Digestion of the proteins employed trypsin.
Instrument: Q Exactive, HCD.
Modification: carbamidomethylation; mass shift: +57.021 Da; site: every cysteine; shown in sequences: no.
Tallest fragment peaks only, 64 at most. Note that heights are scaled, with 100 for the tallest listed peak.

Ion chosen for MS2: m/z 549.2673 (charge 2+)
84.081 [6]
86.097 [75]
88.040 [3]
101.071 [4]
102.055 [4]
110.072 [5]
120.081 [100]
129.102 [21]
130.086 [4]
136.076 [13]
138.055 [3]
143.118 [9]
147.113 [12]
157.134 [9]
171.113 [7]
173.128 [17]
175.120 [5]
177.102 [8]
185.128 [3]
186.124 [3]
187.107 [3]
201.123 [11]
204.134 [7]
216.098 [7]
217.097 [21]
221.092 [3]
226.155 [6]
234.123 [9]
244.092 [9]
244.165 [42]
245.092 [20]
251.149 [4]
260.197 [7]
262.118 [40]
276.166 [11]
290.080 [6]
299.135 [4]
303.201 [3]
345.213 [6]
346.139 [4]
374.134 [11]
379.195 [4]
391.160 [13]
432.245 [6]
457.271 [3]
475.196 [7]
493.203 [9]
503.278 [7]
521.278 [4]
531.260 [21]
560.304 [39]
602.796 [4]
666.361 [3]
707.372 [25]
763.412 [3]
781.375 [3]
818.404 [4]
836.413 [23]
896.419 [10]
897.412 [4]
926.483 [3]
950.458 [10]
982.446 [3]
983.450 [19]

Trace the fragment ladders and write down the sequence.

The precursor is at m/z 549.2673, its charge is 2+, and its neutral mass is 1096.520 Da.

Here is the y series, read from the C-terminus and starting from water plus a proton (19.018):
y1 147.113: +128.095 = K
y2 244.165: +97.052 = P
y3 345.213: +101.048 = T
y4 432.245: +87.032 = S
y5 503.278: +71.033 = A
y6 560.304: +57.026 = G
y7 707.372: +147.068 = F
y8 836.413: +129.041 = E
y9 950.458: +114.045 = N
Spacing between the final y ion and MH+: 147.07 = F

b ions: N-terminus first, starting mass one proton (1.007):
b2 262.118: +261.111 = possibly F + N (order not shown)
b3 391.160: +129.042 = E

The assignment is FNEFGASTPK, and calculation gives its mass as 1096.519 Da.

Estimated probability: 0.99
Identified fragments: [(120.081, "imm(F)"), (244.165, "y2"), (262.118, "b2"), (560.304, "y6"), (707.372, "y7"), (836.413, "y8"), (129.102, "y1-18"), (245.092, "b2-17"), (391.160, "b3"), (147.113, "y1"), (374.134, "b3-17"), (950.458, "y9"), (244.092, "internal-NE"), (234.123, "a2"), (216.098, "internal-GAS"), (503.278, "y5"), (84.081, "imm(K-17)"), (345.213, "y3"), (226.155, "y2-18"), (432.245, "y4"), (130.086, "y1-17"), (818.404, "y8-18"), (102.055, "imm(E)")]